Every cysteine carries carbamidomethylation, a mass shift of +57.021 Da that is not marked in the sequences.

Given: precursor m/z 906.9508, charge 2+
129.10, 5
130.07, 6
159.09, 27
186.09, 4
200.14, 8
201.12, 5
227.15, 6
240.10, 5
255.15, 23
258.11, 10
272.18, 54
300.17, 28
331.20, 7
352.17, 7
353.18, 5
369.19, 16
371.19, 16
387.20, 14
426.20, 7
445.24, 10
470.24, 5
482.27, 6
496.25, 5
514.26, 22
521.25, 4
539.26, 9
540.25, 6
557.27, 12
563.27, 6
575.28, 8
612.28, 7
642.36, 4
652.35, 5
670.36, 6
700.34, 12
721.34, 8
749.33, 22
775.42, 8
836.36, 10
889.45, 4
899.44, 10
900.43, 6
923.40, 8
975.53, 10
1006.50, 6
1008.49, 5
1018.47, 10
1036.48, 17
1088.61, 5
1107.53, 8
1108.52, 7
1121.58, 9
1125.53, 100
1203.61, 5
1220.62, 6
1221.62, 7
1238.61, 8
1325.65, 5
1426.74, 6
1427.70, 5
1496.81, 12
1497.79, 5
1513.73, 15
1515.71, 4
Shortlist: {"WLSTSIPEAQWHSSLA": "very strong"}
Modified residues: none; Formula: C83H121N21O25; Mass error: +1.5 ppm; Backbone bonds with an ion: 8 of 15; From protein: Fatty acid synthase (FASN, P49327); Protein positions: 712-727; Neutral mass: 1811.887 Da; Order not fixed by the main ion series: W1-L2, P7-E8, A9-Q10, H12-A16
Matched peaks:
imm. W	159.09
internal LS	201.12
a2	272.18
b2	300.17
b3-H2O	369.19
b3	387.20
internal PEAQ	426.20
b4-H2O	470.24
y5-H2O	496.25
y5	514.26
b5-H2O	557.27
y10++	563.27
b5	575.28
internal PEAQW	612.28
b6-H2O	670.36
y6	700.34
internal PEAQWH	749.33
y8	899.44
y10-H2O	1107.53
y10-NH3	1108.52
y10	1125.53
y11-H2O	1220.62
y11-H2O M+1	1221.62
y11	1238.61
y12	1325.65
y14	1513.73

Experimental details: The sample derives from Homo sapiens. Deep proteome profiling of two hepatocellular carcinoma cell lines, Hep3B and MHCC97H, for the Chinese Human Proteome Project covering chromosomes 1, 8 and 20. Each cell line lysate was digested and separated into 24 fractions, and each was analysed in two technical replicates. Conditions of this sample: run type: fraction series; strain: Hep3B; material: cells; health: hepatocellular carcinoma; method: Q Exactive, data-dependent LC-MS/MS; fraction: fraction 13. Ion dissociation was performed by HCD.